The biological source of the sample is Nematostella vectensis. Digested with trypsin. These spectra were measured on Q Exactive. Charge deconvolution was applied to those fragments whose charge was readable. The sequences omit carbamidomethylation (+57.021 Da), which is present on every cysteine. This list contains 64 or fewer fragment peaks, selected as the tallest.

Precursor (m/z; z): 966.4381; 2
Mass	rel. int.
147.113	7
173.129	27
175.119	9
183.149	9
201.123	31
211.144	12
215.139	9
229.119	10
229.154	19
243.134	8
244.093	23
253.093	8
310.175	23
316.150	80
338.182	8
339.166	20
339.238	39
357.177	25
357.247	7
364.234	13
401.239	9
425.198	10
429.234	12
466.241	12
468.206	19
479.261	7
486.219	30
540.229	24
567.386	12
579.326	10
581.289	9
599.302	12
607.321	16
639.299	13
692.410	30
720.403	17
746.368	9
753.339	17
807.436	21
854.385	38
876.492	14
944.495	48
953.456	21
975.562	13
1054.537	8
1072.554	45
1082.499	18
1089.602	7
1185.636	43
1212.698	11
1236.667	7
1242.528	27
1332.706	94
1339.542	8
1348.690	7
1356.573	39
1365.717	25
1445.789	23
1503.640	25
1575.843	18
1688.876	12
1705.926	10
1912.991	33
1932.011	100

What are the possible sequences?
- SLDLFNCEVTNVDDYK, 0.99

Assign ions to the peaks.
316.150 (b3) | 1356.573 (y11) | 854.385 (y7) | 201.123 (b2) | 173.129 (a2) | 1242.528 (y10) | 1503.640 (y12) | 540.229 (y4) | 310.175 (y2) | 953.456 (y8) | 1082.499 (y9) | 753.339 (y6) | 639.299 (y5) | 429.234 (b4) | 425.198 (y3) | 401.239 (a4) | 1339.542 (y11-NH3) | 147.113 (y1)

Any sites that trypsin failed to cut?
No.

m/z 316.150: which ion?
m/z 316.150: b3, the first 3 residues (SLD), charge 1+.

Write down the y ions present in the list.
y1, y2, y3, y4, y5, y6, y7, y8, y9, y10, y11 and y12.